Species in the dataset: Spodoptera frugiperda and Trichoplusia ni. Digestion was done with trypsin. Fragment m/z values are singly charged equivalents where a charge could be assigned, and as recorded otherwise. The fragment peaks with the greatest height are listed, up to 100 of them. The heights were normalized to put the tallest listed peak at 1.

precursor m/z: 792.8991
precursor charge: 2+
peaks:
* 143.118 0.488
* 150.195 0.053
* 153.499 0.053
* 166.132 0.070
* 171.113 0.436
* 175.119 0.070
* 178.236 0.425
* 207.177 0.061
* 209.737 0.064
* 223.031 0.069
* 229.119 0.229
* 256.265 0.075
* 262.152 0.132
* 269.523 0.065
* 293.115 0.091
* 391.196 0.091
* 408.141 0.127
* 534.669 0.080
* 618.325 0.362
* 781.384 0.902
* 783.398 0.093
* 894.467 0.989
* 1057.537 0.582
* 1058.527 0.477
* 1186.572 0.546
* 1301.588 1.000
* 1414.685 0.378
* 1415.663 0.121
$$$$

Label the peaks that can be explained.
y1 +R: 175.119
y2 +S: 262.152
y3 +E: 391.196
y5 +NL: 618.325
y6 +Y: 781.384
y7 +I: 894.467
y8 +Y: 1057.537
y9 +E: 1186.572
y10 +D: 1301.588
y11 +L: 1414.685
b2 +AV: 171.113
a2: 143.118
int(LD): 229.119
int(EY): 293.115
int(DEY): 408.141

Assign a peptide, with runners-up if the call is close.
AVLDEYIYNLESR (high, 99%)

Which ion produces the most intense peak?
m/z: 1301.588 | Ion: y10 | Description: the last 10 residues (DEYIYNLESR), charge 1+